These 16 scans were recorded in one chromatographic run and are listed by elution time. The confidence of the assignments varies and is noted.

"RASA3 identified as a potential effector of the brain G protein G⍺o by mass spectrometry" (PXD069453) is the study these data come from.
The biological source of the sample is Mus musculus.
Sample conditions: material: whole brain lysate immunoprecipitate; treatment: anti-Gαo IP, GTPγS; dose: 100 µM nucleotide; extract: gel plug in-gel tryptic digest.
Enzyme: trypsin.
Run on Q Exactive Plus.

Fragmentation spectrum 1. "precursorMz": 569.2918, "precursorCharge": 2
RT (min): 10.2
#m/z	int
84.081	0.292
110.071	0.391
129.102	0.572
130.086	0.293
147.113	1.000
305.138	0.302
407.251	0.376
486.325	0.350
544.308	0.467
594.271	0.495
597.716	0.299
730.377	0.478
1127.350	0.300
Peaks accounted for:
| m/z | ion |
|---|---|
| 84.081 | imm(K-NH3) |
| 110.071 | imm(H) |
| 129.102 | y1-H2O |
| 130.086 | y1-NH3 |
| 147.113 | y1 |
| 407.251 | b3 |
| 544.308 | b4 |
| 594.271 | y6 |
| 730.377 | b6 |
Ranked matches:
#1 RHIHGESSSK - 0.90

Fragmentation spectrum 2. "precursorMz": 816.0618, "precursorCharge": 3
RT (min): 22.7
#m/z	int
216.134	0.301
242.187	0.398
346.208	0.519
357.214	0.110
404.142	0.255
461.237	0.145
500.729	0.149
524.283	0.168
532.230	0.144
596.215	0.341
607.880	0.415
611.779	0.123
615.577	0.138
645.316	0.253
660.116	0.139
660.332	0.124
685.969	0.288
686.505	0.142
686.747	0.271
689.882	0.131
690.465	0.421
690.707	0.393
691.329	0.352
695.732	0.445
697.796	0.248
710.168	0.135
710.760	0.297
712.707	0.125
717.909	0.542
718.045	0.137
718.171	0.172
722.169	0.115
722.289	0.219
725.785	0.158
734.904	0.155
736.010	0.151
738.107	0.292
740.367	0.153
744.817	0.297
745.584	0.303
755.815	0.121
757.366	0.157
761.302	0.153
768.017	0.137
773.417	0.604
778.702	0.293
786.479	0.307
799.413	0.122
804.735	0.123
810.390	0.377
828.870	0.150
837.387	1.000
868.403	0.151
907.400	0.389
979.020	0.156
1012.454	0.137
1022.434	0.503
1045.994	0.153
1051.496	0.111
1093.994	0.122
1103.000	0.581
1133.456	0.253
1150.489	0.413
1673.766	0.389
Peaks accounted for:
| m/z | ion |
|---|---|
| 242.187 | b2 |
| 346.208 | y3 |
| 357.214 | b3 |
| 404.142 | DSNS internal |
| 461.237 | y4 |
| 524.283 | PPSNK internal |
| 645.316 | b6 |
| 691.329 | y6 |
| 773.417 | b7 |
| 810.390 | precursor-NH3^3 |
| 828.870 | y15-NH3^2 |
| 837.387 | y15^2 |
| 907.400 | y8 |
| 1022.434 | y9 |
| 1093.994 | y20-H2O^2 |
| 1103.000 | y20^2 |
| 1133.456 | y10-NH3 |
| 1150.489 | y10 |
| 1673.766 | y15 |
Ranked matches:
#1 LKDSNSKPPSNKQDTDTEDAQK - 0.90

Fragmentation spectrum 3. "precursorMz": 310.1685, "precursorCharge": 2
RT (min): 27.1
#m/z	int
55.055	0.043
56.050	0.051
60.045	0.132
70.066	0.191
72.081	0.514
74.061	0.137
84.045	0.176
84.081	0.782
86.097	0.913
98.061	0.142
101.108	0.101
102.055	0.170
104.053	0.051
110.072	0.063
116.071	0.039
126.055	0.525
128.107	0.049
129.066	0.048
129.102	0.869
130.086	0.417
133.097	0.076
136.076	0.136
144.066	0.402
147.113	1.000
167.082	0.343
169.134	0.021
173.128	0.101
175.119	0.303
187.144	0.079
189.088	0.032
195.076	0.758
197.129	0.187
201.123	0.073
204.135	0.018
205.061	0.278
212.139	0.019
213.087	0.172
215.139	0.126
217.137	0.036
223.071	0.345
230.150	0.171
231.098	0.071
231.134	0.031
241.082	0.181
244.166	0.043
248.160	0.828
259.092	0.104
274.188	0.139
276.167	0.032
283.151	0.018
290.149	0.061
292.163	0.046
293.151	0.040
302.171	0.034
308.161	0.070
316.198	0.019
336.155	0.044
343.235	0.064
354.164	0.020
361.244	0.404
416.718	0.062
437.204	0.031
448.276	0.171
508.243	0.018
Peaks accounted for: nothing assigned
Ranked matches: none found

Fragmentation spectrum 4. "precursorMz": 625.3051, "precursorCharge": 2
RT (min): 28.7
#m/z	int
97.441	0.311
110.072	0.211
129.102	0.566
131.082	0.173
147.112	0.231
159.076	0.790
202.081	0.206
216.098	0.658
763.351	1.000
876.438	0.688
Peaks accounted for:
| m/z | ion |
|---|---|
| 129.102 | y1-H2O |
| 131.082 | a2 |
| 147.112 | y1 |
| 159.076 | b2 |
| 216.098 | SQ internal |
| 763.351 | y8 |
| 876.438 | y9 |
Ranked matches:
#1 SASQLSQTEGGGK - 0.90

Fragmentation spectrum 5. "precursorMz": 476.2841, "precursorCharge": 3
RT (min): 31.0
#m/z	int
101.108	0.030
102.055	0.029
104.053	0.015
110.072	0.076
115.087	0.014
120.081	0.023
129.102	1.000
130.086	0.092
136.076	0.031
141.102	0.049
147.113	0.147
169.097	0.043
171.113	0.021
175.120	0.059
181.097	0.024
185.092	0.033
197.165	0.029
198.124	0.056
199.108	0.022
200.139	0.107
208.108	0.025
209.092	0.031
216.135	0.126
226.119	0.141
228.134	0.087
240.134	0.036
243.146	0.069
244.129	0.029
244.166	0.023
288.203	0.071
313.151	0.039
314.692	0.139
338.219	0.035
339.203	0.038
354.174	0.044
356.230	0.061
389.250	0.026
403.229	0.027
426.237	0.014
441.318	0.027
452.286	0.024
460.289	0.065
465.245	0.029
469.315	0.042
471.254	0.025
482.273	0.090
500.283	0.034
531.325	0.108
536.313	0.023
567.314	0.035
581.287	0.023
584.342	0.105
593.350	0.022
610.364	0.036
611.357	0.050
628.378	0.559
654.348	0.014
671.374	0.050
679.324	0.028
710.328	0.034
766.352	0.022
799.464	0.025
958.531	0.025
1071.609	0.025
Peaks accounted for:
| m/z | ion |
|---|---|
| 101.108 | a1 |
| 129.102 | y1-H2O |
| 130.086 | y1-NH3 |
| 141.102 | PA-CO internal |
| 147.113 | y1 |
| 169.097 | PA internal |
| 198.124 | SK-H2O internal |
| 200.139 | NI-CO internal |
| 216.135 | SK internal |
| 226.119 | b2-NH3 |
| 228.134 | NI internal |
| 240.134 | PAA internal |
| 243.146 | b2 |
| 314.692 | y6^2 |
| 338.219 | b3-H2O |
| 339.203 | b3-NH3 |
| 356.230 | b3 |
| 389.250 | y3 |
| 441.318 | a4 |
| 452.286 | b4-NH3 |
| 460.289 | y4 |
| 469.315 | b4 |
| 471.254 | y9-NH3^2 |
| 482.273 | PAANK internal |
| 531.325 | y5 |
| 536.313 | y10^2 |
| 567.314 | b5-NH3 |
| 584.342 | b5 |
| 611.357 | y6-NH3 |
| 628.378 | y6 |
| 654.348 | b6-NH3 |
| 671.374 | b6 |
| 799.464 | b7 |
| 958.531 | y9 |
| 1071.609 | y10 |
Ranked matches:
#1 KNILDSKPAANKK - 0.99

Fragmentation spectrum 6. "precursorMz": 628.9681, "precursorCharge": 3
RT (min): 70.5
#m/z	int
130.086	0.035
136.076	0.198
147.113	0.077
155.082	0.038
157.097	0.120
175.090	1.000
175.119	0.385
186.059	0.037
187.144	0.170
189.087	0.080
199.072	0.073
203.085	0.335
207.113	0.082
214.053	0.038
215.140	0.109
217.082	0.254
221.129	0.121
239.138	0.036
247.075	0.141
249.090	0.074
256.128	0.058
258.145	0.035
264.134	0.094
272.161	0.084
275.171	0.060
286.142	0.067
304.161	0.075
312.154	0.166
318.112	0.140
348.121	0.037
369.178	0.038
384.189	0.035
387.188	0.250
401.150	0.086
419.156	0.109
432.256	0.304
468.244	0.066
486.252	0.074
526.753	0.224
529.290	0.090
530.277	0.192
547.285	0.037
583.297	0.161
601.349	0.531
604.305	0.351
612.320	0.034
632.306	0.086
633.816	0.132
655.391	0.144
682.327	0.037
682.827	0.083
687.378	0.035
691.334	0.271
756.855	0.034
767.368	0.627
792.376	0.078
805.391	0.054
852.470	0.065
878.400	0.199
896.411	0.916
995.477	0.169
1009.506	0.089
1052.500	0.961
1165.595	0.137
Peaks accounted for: nothing assigned
Ranked matches: not identified

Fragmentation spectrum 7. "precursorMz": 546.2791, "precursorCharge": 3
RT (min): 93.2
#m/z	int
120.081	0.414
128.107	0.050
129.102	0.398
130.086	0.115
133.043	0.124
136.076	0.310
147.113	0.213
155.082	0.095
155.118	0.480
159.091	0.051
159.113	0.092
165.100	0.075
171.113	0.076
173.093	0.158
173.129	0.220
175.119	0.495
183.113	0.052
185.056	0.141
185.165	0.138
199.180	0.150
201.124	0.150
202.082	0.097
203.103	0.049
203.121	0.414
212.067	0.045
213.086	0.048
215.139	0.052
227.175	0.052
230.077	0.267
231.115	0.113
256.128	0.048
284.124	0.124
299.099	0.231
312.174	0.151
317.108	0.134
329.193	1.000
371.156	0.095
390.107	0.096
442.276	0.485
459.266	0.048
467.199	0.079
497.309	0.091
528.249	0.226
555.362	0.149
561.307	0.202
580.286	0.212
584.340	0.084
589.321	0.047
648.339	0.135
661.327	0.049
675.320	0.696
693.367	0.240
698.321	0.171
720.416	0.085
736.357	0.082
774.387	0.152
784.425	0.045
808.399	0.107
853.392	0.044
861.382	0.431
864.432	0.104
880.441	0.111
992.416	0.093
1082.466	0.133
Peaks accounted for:
| m/z | ion |
|---|---|
| 133.043 | imm(C(cam)) |
| 165.100 | y3^2 |
| 175.119 | y1 |
| 185.056 | b2-NH3 |
| 202.082 | b2 |
| 329.193 | y3 |
| 390.107 | C[Carbamidomethyl]DN internal |
| 442.276 | y4 |
| 467.199 | b4 |
| 555.362 | y5 |
| 580.286 | b5 |
| 693.367 | b6 |
| 784.425 | y7 |
| 853.392 | b7 |
| 1082.466 | b9 |
Ranked matches:
#1 SNQHLIC[Carbamidomethyl]DNLLPGR - 0.99

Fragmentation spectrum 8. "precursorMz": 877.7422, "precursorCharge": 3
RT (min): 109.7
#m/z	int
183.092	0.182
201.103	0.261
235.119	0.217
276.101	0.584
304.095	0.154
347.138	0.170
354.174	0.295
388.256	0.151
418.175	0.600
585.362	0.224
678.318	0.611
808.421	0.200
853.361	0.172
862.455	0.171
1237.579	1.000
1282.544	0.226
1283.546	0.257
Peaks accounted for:
| m/z | ion |
|---|---|
| 235.119 | PH internal |
| 276.101 | b3 |
| 347.138 | b4 |
| 354.174 | b5-CH4SO |
| 388.256 | y3 |
| 418.175 | b5 |
| 678.318 | PHSQLD internal |
| 808.421 | y6 |
| 1237.579 | y10 |
Ranked matches:
#1 AGM[Oxidation]AAIADPHSQLDPNSMYQELQK - 0.90

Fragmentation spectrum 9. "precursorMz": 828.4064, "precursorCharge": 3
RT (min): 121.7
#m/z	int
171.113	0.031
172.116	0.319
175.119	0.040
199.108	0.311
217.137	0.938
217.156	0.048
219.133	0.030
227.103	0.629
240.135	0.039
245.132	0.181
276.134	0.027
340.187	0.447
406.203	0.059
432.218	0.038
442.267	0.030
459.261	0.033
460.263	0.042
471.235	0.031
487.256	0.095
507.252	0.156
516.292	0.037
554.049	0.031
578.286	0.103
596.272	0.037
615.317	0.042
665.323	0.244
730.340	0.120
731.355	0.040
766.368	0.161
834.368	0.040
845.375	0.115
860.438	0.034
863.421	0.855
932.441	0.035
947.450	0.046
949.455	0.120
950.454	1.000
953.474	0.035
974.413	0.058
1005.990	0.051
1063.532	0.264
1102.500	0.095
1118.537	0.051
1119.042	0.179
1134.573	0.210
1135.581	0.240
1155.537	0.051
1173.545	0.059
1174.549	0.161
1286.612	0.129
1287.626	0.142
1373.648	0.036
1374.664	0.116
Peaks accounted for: nothing assigned
Ranked matches: no peptide assigned

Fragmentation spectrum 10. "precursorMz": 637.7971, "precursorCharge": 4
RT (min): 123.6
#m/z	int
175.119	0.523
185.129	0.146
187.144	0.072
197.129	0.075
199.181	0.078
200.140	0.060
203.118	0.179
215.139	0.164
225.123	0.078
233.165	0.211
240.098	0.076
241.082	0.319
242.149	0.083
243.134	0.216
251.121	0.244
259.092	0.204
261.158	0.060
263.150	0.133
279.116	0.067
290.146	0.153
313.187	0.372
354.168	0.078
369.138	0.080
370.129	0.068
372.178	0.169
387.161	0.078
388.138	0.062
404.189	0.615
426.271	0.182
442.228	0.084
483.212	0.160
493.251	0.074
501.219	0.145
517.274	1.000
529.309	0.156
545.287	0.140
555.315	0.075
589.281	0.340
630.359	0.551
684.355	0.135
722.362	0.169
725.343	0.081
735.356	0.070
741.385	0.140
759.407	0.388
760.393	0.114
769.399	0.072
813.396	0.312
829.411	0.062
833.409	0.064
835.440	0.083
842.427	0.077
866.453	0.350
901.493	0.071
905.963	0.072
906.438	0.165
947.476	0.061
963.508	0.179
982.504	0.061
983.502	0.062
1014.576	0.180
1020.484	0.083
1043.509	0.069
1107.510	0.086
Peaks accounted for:
| m/z | ion |
|---|---|
| 175.119 | y1 |
| 185.129 | b2 |
| 215.139 | LE-CO internal |
| 225.123 | LE-H2O internal |
| 241.082 | EE-H2O internal |
| 242.149 | QL internal |
| 243.134 | LE internal |
| 259.092 | EE internal |
| 290.146 | y2 |
| 313.187 | b3 |
| 354.168 | LEE-H2O internal |
| 372.178 | LEE internal |
| 387.161 | y3-NH3 |
| 388.138 | EEE internal |
| 404.189 | y3 |
| 426.271 | b4 |
| 442.228 | AQLE internal |
| 501.219 | LEEE internal |
| 517.274 | y4 |
| 555.315 | b5 |
| 630.359 | y5 |
| 684.355 | b6 |
| 741.385 | y6-H2O |
| 759.407 | y6 |
| 813.396 | b7 |
| 906.438 | y7 |
| 1020.484 | y8 |
| 1043.509 | y9-CH4SO |
| 1107.510 | y9 |
Ranked matches:
#1 IAQLEEELEEEQSNM[Oxidation]ELLNDR - 0.99

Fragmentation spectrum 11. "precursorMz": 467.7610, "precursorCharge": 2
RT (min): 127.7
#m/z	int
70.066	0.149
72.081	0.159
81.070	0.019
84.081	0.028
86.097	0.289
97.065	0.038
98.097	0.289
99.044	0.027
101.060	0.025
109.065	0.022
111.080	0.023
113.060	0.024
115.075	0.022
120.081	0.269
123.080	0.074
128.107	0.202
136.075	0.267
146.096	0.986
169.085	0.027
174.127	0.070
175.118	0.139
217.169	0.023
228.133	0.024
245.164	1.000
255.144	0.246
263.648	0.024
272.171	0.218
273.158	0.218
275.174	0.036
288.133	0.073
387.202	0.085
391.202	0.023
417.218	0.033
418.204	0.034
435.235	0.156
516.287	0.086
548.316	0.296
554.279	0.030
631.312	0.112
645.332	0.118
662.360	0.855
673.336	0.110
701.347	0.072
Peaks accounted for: nothing assigned
Ranked matches: no reliable match

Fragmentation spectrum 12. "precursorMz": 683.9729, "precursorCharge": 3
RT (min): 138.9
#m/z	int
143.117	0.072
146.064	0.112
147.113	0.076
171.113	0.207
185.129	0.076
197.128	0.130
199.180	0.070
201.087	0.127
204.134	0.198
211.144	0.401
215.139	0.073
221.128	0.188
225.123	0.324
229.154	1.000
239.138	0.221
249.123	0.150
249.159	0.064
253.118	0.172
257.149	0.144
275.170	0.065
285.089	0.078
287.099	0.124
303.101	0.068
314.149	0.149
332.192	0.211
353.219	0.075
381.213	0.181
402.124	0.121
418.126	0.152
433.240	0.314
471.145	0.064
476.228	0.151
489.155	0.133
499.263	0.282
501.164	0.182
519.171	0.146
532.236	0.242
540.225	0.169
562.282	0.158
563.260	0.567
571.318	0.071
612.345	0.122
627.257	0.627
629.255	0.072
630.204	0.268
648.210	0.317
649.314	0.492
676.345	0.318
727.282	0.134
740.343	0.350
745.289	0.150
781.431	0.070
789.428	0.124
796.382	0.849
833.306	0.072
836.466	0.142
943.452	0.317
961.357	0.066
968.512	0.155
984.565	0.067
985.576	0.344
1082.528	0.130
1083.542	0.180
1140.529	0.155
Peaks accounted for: nothing assigned
Ranked matches: unidentified

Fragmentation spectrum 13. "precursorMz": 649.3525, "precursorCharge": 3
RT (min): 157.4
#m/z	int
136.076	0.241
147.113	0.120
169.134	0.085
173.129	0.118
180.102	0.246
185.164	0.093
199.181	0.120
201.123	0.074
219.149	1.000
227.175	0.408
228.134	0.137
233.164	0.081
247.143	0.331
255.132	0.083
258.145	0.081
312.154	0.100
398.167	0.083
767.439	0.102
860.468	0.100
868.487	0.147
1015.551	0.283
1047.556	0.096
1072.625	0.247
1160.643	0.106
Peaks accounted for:
| m/z | ion |
|---|---|
| 147.113 | y1 |
| 201.123 | y2-NH3 |
| 219.149 | a2 |
| 247.143 | b2 |
| 312.154 | DPV internal |
| 767.439 | y7 |
| 868.487 | y8 |
| 1015.551 | y9 |
Ranked matches:
#1 VFLM[Oxidation]DPVIFTVAHLEAK - 0.90

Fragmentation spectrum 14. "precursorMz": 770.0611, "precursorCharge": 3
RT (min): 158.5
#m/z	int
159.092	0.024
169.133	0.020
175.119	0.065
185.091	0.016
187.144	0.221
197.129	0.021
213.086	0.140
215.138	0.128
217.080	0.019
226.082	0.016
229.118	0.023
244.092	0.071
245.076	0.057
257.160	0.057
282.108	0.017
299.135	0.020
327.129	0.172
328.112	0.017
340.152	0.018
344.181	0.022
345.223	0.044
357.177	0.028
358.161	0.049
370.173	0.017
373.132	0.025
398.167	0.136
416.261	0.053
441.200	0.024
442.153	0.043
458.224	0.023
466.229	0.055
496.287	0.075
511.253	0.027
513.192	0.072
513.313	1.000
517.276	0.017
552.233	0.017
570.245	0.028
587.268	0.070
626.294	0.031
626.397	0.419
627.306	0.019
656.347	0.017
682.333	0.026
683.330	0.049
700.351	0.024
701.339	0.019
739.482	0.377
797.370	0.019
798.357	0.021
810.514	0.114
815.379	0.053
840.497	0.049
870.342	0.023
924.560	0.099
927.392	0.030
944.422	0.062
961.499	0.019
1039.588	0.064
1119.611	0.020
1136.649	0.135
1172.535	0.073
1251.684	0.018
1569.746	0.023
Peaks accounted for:
| m/z | ion |
|---|---|
| 175.119 | y1 |
| 185.091 | DP-CO internal |
| 187.144 | a2 |
| 197.129 | b2-H2O |
| 213.086 | DP internal |
| 215.138 | b2 |
| 217.080 | DE-CO internal |
| 226.082 | EN-H2O internal |
| 229.118 | LD internal |
| 244.092 | EN internal |
| 245.076 | DE internal |
| 257.160 | y5^2 |
| 327.129 | PDN internal |
| 328.112 | DPD internal |
| 340.152 | ELD-H2O internal |
| 344.181 | b3 |
| 345.223 | y3 |
| 357.177 | LEN internal |
| 358.161 | ELD internal |
| 373.132 | ENE internal |
| 398.167 | PDNA internal |
| 416.261 | y4 |
| 441.200 | b4-NH3 |
| 442.153 | DPDN internal |
| 458.224 | b4 |
| 496.287 | y5-NH3 |
| 511.253 | PDNAL internal |
| 513.313 | y5 |
| 570.245 | b5-NH3 |
| 587.268 | b5 |
| 626.397 | y6 |
| 682.333 | b6-H2O |
| 683.330 | b6-NH3 |
| 700.351 | b6 |
| 739.482 | y7 |
| 797.370 | b7-H2O |
| 798.357 | b7-NH3 |
| 810.514 | y8 |
| 815.379 | b7 |
| 924.560 | y9 |
| 927.392 | b8-NH3 |
| 944.422 | b8 |
| 1039.588 | y10 |
| 1119.611 | y11-NH3 |
| 1136.649 | y11 |
| 1172.535 | b10 |
Ranked matches:
#1 TLENELDELDPDNALLPAGLR - 0.99

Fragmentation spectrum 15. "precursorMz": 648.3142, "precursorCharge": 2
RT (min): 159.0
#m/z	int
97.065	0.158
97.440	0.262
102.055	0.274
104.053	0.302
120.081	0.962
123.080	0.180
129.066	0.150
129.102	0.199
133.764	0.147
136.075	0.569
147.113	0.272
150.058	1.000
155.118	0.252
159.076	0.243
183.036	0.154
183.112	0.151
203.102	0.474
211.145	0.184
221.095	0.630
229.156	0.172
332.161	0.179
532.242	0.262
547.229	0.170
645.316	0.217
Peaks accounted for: nothing assigned
Ranked matches: no confident match

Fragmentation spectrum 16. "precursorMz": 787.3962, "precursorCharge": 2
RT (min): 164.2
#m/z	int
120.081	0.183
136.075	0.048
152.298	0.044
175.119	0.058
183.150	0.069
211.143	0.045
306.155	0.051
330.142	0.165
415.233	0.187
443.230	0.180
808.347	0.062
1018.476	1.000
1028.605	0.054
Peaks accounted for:
| m/z | ion |
|---|---|
| 120.081 | imm(F) |
| 175.119 | y1 |
| 183.150 | LP-CO internal |
| 211.143 | LP internal |
| 306.155 | y2 |
| 330.142 | b3 |
| 415.233 | a4 |
| 443.230 | b4 |
| 808.347 | y7 |
| 1018.476 | y9 |
Ranked matches:
#1 [Gln->pyro-Glu]-QAFLLPIC[Carbamidomethyl]EAAAMR - 0.90